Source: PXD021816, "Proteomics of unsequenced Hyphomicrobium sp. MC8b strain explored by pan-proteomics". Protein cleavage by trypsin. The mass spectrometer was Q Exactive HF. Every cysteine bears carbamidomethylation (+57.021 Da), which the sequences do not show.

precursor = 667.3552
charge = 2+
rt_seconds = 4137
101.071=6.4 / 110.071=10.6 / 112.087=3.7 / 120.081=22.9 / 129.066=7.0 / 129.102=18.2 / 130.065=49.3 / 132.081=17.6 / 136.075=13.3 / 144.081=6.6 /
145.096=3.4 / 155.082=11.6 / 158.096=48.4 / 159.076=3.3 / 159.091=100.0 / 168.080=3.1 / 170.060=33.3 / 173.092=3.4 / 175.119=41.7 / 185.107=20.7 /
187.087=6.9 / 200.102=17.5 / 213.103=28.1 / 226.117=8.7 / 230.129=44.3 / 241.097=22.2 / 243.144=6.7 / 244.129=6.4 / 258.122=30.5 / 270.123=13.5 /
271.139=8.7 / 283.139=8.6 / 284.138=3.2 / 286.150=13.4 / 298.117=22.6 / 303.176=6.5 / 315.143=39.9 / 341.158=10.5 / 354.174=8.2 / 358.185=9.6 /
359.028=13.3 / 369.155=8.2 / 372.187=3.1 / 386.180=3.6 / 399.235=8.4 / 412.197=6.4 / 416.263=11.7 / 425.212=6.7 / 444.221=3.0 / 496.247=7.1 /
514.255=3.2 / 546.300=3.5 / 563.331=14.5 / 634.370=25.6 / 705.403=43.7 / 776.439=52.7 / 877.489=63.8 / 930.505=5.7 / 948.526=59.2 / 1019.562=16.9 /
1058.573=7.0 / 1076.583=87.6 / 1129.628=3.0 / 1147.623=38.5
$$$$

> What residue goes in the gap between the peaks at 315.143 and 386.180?
Gap 71.037: alanine (A), residue mass 71.037.

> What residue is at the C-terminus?
R = arginine.

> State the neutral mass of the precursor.
Computed: 1332.696 Da. Method: (m/z − 1.00728) × 2.

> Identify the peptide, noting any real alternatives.
WAGAATAAAFLQR
How sure: near certain

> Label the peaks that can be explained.
101.071 -> immonium Q, 112.087 -> immonium R-NH3, 120.081 -> immonium F, 129.066 -> internal AG, 145.096 -> internal AT-CO, 155.082 -> internal AT-H2O, 159.091 -> immonium W, 173.092 -> internal AT, 175.119 -> y(1), 200.102 -> internal AGA, 226.117 -> internal AAT-H2O, 230.129 -> a(2), 244.129 -> internal AAT, 258.122 -> b(2), 271.139 -> internal AGAA, 286.150 -> y(2)-NH3, 303.176 -> y(2), 315.143 -> b(3), 358.185 -> a(4), 386.180 -> b(4), 399.235 -> y(3)-NH3, 416.263 -> y(3), 546.300 -> y(4)-NH3, 563.331 -> y(4), 634.370 -> y(5), 705.403 -> y(6), 776.439 -> y(7), 877.489 -> y(8), 930.505 -> y(9)-H2O, 948.526 -> y(9), 1019.562 -> y(10), 1058.573 -> y(11)-H2O, 1076.583 -> y(11), 1147.623 -> y(12)

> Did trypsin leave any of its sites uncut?
None were missed.

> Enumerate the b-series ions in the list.
b2, b3 and b4.